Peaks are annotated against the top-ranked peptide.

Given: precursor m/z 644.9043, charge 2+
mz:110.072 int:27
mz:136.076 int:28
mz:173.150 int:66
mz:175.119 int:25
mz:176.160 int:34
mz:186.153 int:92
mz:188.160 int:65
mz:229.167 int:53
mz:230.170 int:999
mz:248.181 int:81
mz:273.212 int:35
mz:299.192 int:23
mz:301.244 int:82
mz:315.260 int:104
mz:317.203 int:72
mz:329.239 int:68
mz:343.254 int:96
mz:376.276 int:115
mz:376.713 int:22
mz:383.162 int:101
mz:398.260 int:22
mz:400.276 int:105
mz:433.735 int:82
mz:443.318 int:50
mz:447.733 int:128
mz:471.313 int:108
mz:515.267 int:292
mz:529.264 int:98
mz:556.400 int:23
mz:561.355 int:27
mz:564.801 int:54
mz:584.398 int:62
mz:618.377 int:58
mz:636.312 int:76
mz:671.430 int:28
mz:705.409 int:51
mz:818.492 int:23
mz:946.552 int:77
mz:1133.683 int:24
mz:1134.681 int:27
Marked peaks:
ion	m/z
y1 +K[TMT6plex]	376.276
y3 +GQ	561.355
y4 +G	618.377
y5 +S	705.409
y6 +L	818.492
y8 +GA	946.552
b1 +[TMT6plex]-I	343.254
b2 +G	400.276
b3 +A	471.313
b4 +L	584.398
b5 +S	671.430
a1	315.260
a3	443.318
a4	556.400
whole tag	230.170
Proposed peptide: [TMT6plex]-IGALSGGQK[TMT6plex]
Posterior probability: 99%
Mods: a TMT 6/10/11-plex tag on the N-terminus and a TMT 6/10/11-plex tag on K9
Chemical formula: C51[13C]8H103N13[15N]2O16
Calculated monoisotopic mass: 1287.7916 Da
Precursor mass error: +1.9 ppm
Bonds covered: 7 of 8
Precursor neutral mass: 1287.794 Da
Stretches of unproven order: G7-Q8

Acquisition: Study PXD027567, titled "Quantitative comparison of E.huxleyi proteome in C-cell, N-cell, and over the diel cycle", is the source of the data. The sample material stems from Emiliania huxleyi. Cells sonicated in SDS buffer, FASP/on-filter tryptic digest, TMT labelling, C18 desalting; nanoLC (EASY-nLC 1000, C18, 4 h gradient) on Q Exactive HF. Peptides were produced with trypsin as the protease. Precursors were fragmented using HCD; instrument: Q Exactive HF.